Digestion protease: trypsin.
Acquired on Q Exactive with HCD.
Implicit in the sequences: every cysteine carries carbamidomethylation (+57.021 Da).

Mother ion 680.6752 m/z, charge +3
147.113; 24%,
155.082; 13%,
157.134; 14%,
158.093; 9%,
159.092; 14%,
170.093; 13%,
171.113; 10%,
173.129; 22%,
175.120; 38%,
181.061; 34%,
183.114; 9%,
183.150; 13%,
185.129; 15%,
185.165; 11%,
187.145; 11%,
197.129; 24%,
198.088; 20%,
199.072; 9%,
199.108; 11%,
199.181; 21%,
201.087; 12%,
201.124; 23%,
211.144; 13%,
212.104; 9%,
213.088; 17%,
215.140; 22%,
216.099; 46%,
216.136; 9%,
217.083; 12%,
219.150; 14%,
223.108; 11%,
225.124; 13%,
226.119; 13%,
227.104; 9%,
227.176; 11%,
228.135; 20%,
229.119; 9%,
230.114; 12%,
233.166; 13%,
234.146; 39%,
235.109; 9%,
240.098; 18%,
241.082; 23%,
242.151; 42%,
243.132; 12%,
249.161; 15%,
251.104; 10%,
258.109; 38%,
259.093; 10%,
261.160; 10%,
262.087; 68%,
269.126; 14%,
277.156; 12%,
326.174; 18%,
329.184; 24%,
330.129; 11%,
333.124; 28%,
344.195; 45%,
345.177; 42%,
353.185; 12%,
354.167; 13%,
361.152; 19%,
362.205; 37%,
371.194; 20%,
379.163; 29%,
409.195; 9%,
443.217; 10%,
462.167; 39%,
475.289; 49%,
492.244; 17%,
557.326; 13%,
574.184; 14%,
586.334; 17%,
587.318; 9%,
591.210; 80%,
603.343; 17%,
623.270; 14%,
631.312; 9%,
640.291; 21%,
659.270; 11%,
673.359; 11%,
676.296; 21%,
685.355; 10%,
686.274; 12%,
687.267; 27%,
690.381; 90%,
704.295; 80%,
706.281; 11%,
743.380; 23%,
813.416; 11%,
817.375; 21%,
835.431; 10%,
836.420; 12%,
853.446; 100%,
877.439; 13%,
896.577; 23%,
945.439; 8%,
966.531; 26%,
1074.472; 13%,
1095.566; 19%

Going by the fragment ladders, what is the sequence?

At charge 3+, a precursor m/z of 680.6752 gives a neutral mass of 2039.004 Da.

With water plus a proton (19.018) as the starting point, the y ladder from the C-terminus reads:
y1 147.113: +128.095 = K
y2 234.146: +87.033 = S
y3 362.205: +128.059 = Q
y4 475.289: +113.084 = L/I
y5 603.343: +128.054 = Q
y6 690.381: +87.038 = S
y7 853.446: +163.065 = Y
y8 966.531: +113.085 = L/I
y9 1095.566: +129.035 = E
From the final y ion to the full peptide (MH+): 944.45 = an unassigned stretch

From a start of one proton (1.007), the b ions read from the N-terminal end:
b2 262.087: +261.080 = maybe C(+57.02) + T, or M(+15.99) + N; order not shown
b3 333.124: +71.037 = A
b4 462.167: +129.043 = E
b5 591.210: +129.043 = E
b6 704.295: +113.085 = L/I
b7 817.375: +113.080 = L/I
b8 945.439: +128.064 = Q
b9 1074.472: +129.033 = E

These singly charged ions give only part of the sequence: (261.080 Da)AEELLQELYSQLQSK. L is written for L/I.

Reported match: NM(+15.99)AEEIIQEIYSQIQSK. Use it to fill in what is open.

261.080 = NM(+15.99) (calculated 261.078)
The whole peptide comes to 2038.988 Da, against 2039.004 measured.

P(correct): 99%
Fragment ions: [(147.113, "y1"), (198.088, "b2-CH4SO"), (199.181, "int(II-CO)"), (201.087, "int(AE)"), (216.099, "int(SQ)"), (216.136, "y2-H2O"), (223.108, "int(YS-CO)"), (227.176, "int(II)"), (230.114, "int(QE-CO)"), (234.146, "y2"), (240.098, "int(QE-H2O)"), (241.082, "int(EE-H2O)"), (242.151, "int(IQ)"), (249.161, "int(IY-CO)"), (251.104, "int(YS)"), (258.109, "int(QE)"), (259.093, "int(EE)"), (262.087, "b2"), (269.126, "b3-CH4SO"), (277.156, "int(IY)"), (329.184, "int(SQI)"), (330.129, "int(AEE)"), (333.124, "b3"), (344.195, "y3-H2O"), (345.177, "y3-NH3"), (353.185, "int(IQE-H2O)"), (361.152, "int(YSQ-H2O)"), (362.205, "y3"), (371.194, "int(IQE)"), (379.163, "int(YSQ)"), (443.217, "int(AEEI)"), (462.167, "b4"), (475.289, "y4"), (492.244, "int(IYSQ)"), (574.184, "b5-NH3"), (591.210, "b5"), (603.343, "y5"), (640.291, "b6-CH4SO"), (673.359, "y6-NH3"), (676.296, "a6"), (687.267, "b6-NH3"), (690.381, "y6"), (704.295, "b6"), (817.375, "b7"), (835.431, "y7-H2O"), (836.420, "y7-NH3"), (853.446, "y7"), (945.439, "b8"), (966.531, "y8"), (1074.472, "b9"), (1095.566, "y9")]